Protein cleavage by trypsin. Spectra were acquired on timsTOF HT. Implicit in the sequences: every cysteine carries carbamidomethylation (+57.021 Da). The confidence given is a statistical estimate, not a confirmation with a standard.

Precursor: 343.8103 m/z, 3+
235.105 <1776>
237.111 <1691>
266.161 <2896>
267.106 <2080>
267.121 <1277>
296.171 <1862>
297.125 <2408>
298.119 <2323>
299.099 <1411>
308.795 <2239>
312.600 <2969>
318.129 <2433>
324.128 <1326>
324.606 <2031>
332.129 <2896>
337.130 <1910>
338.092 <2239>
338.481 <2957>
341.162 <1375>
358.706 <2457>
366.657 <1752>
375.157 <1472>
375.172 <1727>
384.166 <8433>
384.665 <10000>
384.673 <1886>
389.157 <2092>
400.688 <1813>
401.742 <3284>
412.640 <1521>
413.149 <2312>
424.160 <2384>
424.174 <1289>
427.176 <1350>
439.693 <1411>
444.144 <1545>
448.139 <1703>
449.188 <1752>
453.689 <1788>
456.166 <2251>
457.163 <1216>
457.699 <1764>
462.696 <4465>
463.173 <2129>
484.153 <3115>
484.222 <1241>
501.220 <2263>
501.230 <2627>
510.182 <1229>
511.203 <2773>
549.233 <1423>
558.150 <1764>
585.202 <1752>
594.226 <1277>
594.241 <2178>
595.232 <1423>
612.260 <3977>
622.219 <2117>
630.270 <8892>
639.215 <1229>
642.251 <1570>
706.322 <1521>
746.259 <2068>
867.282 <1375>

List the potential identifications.
* DFHEGCHK	secure

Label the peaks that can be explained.
a2 235.105
y2-18 266.161
int(HEG) 324.128
y6-18^2+ 375.157
y6^2+ 384.166
y3-17 427.176
y7-17^2+ 449.188
y7^2+ 457.699
y4 501.220
b4-18 511.203
y5-18 612.260
y5 630.270
b6 746.259

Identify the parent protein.
CoB--CoM heterodisulfide reductase iron-sulfur subunit A (NEF87_002030, A0ABY6HQG4), residues 393 to 400.